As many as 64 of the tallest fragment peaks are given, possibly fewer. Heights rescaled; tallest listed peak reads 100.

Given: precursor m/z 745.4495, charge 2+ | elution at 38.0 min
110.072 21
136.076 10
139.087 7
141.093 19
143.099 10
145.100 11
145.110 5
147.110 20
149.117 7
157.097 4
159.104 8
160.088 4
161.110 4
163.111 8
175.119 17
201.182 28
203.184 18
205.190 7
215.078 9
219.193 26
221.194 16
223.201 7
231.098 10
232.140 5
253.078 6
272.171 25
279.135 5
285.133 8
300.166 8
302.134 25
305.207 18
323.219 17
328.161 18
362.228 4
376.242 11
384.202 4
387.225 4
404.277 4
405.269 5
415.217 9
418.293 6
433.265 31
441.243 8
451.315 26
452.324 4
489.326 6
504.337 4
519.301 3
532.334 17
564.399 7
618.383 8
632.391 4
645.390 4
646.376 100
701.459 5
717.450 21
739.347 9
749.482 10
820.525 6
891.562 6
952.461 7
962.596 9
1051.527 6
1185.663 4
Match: TEALIAAAGQIK[+304.2054] (0.90)
Theoretical neutral mass: 1488.8818 Da; Mass error: +1.7 ppm; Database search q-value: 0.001; Organism: Penaeus vannamei; Neutral mass: 1488.884 Da
Peaks accounted for:
| m/z | ion |
|---|---|
| 451.315 | y1 |
| 302.134 | b3 |
| 231.098 | b2 |
| 749.482 | y4 |
| 962.596 | y7 |
| 415.217 | b4 |
| 564.399 | y2 |
| 820.525 | y5 |
| 891.562 | y6 |
| 387.225 | a4 |

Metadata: The origin of the sample is Penaeus vannamei. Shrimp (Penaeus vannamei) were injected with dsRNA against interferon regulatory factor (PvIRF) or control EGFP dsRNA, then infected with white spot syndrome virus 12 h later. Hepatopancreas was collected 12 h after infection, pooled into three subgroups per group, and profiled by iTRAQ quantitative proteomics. Conditions of this sample: material: hepatopancreas; treatment: white spot syndrome virus infection; time: 12 h post infection. Digested with trypsin. Recorded on Q Exactive HF.